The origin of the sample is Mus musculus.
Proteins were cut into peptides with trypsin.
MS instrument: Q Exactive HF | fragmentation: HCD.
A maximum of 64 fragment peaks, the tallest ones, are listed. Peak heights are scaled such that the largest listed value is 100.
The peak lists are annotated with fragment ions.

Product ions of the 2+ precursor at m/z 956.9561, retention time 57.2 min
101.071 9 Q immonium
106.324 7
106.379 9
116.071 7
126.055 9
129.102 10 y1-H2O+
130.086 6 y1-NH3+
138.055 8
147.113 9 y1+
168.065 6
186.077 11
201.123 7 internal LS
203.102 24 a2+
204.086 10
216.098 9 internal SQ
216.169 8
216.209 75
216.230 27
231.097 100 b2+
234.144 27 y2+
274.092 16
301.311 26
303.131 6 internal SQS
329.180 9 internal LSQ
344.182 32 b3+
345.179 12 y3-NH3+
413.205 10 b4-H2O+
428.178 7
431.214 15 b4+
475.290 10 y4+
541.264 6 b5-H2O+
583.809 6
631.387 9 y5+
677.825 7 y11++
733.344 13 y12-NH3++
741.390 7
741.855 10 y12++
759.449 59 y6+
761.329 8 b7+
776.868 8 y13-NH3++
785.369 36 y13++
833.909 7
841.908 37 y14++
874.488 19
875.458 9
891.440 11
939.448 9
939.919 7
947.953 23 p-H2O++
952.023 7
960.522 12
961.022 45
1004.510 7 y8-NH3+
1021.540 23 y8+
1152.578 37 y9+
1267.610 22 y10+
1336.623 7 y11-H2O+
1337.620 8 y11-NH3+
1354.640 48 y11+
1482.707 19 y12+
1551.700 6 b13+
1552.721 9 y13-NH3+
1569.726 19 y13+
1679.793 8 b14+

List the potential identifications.
  TELSQSDMFDQRLQSK [99%]